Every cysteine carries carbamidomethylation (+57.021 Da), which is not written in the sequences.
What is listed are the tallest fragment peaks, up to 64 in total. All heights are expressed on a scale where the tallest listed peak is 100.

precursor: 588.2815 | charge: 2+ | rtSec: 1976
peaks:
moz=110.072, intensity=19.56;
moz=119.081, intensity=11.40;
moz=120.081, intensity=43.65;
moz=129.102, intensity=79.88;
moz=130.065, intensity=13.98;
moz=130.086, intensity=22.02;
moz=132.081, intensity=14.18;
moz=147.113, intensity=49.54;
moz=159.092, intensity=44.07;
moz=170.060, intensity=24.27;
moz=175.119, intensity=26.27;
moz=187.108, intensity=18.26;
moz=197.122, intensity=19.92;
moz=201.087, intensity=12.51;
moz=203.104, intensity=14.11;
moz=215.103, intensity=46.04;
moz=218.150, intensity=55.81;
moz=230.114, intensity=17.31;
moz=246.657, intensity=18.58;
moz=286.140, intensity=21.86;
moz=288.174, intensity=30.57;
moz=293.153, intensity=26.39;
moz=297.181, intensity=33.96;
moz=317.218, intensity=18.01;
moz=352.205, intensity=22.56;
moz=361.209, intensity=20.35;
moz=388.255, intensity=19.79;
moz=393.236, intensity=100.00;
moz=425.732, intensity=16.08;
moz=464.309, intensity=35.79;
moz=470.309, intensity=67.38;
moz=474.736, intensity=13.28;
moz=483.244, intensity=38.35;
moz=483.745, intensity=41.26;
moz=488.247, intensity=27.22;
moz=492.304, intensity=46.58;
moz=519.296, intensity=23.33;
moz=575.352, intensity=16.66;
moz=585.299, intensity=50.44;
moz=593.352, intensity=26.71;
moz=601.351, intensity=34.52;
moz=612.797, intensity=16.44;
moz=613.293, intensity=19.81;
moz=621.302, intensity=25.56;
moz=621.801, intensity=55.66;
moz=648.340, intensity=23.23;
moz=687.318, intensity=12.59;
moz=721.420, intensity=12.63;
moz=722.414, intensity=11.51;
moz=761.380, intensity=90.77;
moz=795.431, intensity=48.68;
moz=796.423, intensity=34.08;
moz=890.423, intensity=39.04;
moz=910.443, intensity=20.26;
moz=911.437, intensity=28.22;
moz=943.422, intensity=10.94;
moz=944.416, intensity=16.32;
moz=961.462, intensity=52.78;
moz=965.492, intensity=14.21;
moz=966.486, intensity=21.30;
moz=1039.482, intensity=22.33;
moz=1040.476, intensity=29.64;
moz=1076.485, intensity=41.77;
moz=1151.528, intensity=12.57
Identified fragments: 175.119 is y1, 187.108 is a2, 215.103 is b2, 286.140 is b3, 470.309 is y4, 601.351 is y5, 761.380 is y6, 890.423 is y7, 961.462 is y8, 1076.485 is y9
Matches:
1. VDAECMPVVR, 99%
Modifications: only the fixed ones | Elemental formula: C48H82N14O16S2 | Precursor mass error: +0.8 ppm | Matched intensity: 23% | Backbone bonds with an ion: 7 of 9 | Neutral mass: 1174.548 Da | Residues whose order the peaks leave open: P7-V9
Likely interfering peptide: RVHVTQEDFEMAVAK, charge 3, m/z 587.30; its peaks: 147.113 is y1, 218.150 is y2, 317.218 is y3, 388.255 is y4, 393.236 is b3, 492.304 is b4, 519.296 is y5, 593.352 is b5, 648.340 is y6, 1039.482 is y9

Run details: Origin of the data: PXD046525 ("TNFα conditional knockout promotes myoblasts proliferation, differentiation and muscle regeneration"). Species of origin: Mus musculus. Nuclear/cytoplasmic protein kit extraction, sonication, acetone precipitation, trypsin digestion, DTT/IAA; nanoLC (EASY-nLC 1200, 25 cm C18, 90 min gradient) on Orbitrap Exploris 480 with FAIMS (-45/-65 V), DDA top-25 HCD. The sample: material: primary myoblasts; genotype: floxed control (Tnf flox); time: 2 days differentiation; extract: cytoplasmic protein fraction. Peptides were generated by digestion with trypsin. Which instrument and fragmentation? Orbitrap Exploris 480 and HCD.